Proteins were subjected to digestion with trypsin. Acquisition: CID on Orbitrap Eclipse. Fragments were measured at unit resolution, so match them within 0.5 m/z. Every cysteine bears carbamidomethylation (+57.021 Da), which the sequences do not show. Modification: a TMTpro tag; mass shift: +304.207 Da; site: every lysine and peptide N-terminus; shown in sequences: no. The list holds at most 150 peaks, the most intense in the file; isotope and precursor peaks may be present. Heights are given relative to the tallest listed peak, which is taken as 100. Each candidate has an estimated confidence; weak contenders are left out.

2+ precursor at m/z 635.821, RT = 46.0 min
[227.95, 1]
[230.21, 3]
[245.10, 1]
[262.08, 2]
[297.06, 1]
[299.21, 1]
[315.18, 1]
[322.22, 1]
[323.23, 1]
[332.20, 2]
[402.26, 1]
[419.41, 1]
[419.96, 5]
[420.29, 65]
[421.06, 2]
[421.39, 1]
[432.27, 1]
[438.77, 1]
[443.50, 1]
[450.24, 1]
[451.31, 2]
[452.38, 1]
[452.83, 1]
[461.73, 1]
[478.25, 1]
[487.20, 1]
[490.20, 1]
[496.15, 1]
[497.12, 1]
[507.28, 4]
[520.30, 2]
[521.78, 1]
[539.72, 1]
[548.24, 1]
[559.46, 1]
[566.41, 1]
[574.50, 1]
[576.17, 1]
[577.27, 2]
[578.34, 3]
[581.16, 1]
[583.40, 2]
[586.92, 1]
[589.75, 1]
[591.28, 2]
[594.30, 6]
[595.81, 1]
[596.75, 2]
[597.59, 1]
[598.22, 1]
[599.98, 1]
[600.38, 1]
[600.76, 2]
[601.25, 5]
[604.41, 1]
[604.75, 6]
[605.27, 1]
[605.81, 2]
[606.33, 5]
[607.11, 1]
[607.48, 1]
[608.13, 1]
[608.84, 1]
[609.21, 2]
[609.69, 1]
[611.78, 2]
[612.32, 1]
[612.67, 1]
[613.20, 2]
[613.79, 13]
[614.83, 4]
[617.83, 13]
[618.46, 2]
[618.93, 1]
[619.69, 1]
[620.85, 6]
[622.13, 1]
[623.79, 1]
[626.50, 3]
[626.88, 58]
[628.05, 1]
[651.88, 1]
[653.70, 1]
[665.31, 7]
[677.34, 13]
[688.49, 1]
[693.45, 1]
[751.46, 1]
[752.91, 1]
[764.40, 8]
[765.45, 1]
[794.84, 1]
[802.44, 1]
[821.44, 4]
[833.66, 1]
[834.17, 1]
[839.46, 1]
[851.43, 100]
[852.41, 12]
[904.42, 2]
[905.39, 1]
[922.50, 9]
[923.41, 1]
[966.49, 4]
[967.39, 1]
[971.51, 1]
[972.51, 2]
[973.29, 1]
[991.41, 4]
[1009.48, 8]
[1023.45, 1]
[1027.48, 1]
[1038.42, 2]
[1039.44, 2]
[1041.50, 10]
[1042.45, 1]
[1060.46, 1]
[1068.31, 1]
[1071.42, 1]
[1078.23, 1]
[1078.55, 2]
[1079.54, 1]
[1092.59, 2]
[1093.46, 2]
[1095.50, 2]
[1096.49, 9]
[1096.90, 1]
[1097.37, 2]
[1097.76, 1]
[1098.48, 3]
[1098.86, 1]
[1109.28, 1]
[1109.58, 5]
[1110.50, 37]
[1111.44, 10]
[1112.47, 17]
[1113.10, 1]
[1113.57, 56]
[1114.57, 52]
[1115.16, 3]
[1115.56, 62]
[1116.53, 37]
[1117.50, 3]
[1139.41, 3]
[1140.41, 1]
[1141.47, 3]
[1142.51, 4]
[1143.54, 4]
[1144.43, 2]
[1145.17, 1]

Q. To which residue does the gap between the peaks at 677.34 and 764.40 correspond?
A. The interval measures 87.06 and matches serine (S), residue mass 87.03.

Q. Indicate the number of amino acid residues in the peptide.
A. It contains 9 residues.

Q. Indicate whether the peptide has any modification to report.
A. Nope.

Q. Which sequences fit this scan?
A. DWASGTSSR (0.99)

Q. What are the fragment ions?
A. y(5) = 507.28, y(6) = 594.30, y(7) = 665.31, y(8) = 851.43, b(1) = 420.29, b(2) = 606.33, b(3) = 677.34, b(4) = 764.40, b(5) = 821.44, b(6) = 922.50, b(7) = 1009.48, b(8) = 1096.49, y(3)-NH3 = 332.20, b(7)-H2O = 991.41, a(2) = 578.34, precursor-H2O++ = 626.88, b(4) isotope = 765.45, y(8) isotope = 852.41, b(6) isotope = 923.41

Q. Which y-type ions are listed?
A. y5, y6, y7 and y8.

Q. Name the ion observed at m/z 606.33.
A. Ion: b(2). m/z: 606.33. Corresponds to the first 2 residues (DW), charge 1+.

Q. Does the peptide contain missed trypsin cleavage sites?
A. Count: 0.